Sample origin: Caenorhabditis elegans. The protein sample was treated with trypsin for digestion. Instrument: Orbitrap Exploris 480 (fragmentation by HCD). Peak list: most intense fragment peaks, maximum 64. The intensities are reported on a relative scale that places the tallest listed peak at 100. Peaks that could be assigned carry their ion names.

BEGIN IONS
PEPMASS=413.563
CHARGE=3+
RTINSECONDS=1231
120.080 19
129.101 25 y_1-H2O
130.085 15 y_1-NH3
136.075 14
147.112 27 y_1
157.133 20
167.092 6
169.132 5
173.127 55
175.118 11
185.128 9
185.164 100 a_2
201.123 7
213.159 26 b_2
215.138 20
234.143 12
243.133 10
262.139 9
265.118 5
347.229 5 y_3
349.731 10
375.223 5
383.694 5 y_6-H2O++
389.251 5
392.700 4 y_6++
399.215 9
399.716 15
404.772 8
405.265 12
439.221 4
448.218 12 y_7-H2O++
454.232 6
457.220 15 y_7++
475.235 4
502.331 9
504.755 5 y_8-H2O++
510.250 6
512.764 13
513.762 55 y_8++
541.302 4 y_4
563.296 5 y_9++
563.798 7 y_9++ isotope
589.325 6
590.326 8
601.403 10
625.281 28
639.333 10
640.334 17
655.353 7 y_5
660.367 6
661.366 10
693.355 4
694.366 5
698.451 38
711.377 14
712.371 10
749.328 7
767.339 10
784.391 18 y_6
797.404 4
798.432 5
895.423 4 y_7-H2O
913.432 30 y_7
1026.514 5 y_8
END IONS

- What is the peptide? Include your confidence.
  LVLEENH(cam)SIK [0.85]